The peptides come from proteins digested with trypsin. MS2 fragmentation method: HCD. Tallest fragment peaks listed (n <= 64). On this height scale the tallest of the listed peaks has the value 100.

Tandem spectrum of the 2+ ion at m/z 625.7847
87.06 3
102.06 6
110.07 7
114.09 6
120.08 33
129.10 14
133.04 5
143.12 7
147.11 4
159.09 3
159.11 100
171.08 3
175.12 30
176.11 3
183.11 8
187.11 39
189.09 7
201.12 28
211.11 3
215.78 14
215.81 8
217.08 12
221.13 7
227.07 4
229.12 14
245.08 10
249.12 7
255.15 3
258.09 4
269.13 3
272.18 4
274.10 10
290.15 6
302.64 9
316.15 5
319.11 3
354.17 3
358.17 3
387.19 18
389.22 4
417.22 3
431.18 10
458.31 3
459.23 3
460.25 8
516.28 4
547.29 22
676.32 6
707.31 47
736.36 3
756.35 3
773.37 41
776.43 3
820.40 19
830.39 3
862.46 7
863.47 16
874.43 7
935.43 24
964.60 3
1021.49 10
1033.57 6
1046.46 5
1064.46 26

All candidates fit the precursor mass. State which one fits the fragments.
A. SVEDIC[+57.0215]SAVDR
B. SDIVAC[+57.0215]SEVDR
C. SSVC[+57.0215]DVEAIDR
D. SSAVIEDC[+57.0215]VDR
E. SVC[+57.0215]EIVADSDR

Best fit: A
In terms of matched b and y ions, the counts are 13 for A, 5 for B, 2 for C, 3 for D and 4 for E.

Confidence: probable
Fragment matches: a2 = 159.11, y6 = 707.31, b2 = 187.11, y1 = 175.12, y9 = 1064.46, y8 = 935.43, y5 = 547.29, y7 = 820.40, int. ED-28 = 217.08, int. ED = 245.08, b4 = 431.18, y4 = 460.25, y2 = 290.15, imm E = 102.06, y9-18 = 1046.46, b3 = 316.15, imm C(cam) = 133.04, y3 = 389.22, int. ED-18 = 227.07, int. C[+57.0215]SA = 319.11, y6^2 = 354.17
Further peaks fit a co-eluting peptide: EVFTPC[+57.0215]VQNR/2 at m/z 625.30, with b2 = 229.12, y5 = 676.32, y6 = 773.37, y7 = 874.43, y8 = 1021.49